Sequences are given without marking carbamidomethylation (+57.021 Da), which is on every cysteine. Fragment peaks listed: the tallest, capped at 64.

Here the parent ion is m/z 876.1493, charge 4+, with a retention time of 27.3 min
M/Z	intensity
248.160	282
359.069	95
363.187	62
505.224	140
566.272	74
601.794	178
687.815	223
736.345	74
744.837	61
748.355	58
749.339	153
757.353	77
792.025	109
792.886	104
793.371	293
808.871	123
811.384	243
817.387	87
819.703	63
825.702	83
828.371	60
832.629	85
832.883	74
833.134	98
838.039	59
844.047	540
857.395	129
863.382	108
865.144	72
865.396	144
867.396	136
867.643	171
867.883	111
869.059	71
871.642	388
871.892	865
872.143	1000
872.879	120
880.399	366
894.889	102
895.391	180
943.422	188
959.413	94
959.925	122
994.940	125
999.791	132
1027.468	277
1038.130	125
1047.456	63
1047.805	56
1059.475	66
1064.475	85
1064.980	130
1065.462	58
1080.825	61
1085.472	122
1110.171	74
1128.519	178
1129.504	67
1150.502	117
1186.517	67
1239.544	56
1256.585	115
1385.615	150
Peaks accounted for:
872.143 precursor-17(4+) isotope
871.892 precursor-17(4+)
871.642 precursor-18(4+)
880.399 y9
793.371 y8
248.160 y2
1027.468 y10
687.815 b14(2+)
943.422 y18(2+)
895.391 b18(2+) isotope
1128.519 y11
601.794 b12(2+)
749.339 b22(3+)
1385.615 y13
505.224 b5
999.791 y29(3+)
1064.980 y20(2+) isotope
857.395 y16(2+)
994.940 b20(2+)
1038.130 y30(3+)
808.871 b16(2+)
1085.472 b32(3+)
1150.502 y22(2+)
1256.585 y12
792.025 b23(3+)
863.382 y9-17
792.886 y15(2+)
894.889 b18(2+)
833.134 y32(4+) 2nd isotope
959.413 b19(2+)
1064.475 y20(2+)
832.629 y32(4+)
825.702 b24(3+)
757.353 y14(2+)
736.345 y7
832.883 y32(4+) isotope
566.272 b11(2+)
363.187 y3
744.837 b15(2+)
1080.825 y31(3+)
748.355 b7
1239.544 y12-17
Possible peptides:
1) SSSKDSRPSQAAGDNQGDEAKEQTFSGGTSQDTK, high, 99%
Mods: none
Matched intensity: 75%
Backbone bonds with an ion: 22 of 33
Protein match: Thyroid hormone receptor-associated protein 3 (THRAP3, Q9Y2W1)
Residues: 182-215
Precursor neutral mass: 3500.568 Da
Stretches of unproven order: S6-R7, P8-A11, G13-D14, G17-D18, G28-Q31, T33-K34

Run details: Sample origin: Homo sapiens. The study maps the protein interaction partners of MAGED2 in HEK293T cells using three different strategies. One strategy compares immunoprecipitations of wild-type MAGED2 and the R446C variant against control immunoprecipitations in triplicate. Sample details: strain: HEK293T; material: cells. Peptides were produced with trypsin as the protease. Spectra were acquired by HCD fragmentation.